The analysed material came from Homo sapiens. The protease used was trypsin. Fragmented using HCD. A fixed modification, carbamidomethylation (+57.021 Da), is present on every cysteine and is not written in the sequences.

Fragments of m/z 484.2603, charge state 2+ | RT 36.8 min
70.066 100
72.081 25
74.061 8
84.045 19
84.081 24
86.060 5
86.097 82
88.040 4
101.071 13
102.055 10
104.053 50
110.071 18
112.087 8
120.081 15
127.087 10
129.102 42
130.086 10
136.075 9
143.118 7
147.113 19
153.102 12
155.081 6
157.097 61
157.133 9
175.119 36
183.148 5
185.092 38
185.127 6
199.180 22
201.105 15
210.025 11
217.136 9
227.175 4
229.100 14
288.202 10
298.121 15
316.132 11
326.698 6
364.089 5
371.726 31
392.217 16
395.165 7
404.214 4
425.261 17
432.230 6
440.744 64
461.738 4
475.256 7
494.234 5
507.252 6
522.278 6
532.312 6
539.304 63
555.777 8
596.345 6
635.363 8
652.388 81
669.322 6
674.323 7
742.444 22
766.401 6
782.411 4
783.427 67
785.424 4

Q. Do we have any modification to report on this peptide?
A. No, none.

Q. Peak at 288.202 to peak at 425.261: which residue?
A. Delta = 137.059; match: histidine (H) (residue mass 137.059).

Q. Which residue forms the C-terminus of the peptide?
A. Residue: arginine (R).

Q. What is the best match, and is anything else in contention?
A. SPMLNHLR [high]

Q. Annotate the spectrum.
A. 70.07 -> immonium P, 86.10 -> immonium L/I, 104.05 -> immonium M, 110.07 -> immonium H, 112.09 -> immonium R-NH3, 157.10 -> a2, 175.12 -> y1, 185.09 -> b2, 201.11 -> internal PM-CO, 229.10 -> internal PM, 288.20 -> y2, 298.12 -> b3-H2O, 316.13 -> b3, 326.70 -> y5 2+, 392.22 -> y6 2+, 425.26 -> y3, 432.23 -> y7-NH3 2+, 440.74 -> y7 2+, 475.26 -> precursor-H2O 2+, 522.28 -> y4-NH3, 539.30 -> y4, 635.36 -> y5-NH3, 652.39 -> y5, 766.40 -> y6-NH3, 783.43 -> y6

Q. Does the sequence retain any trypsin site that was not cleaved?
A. No, none.

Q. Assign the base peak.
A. m/z 70.066 is assigned as immonium P, that is, the immonium ion of proline.

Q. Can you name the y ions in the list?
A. y1, y2, y3, y4, y5, y6 and y7.

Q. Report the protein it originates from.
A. Collagen alpha-6(VI) chain (COL6A6, A6NMZ7), residues 88 to 95.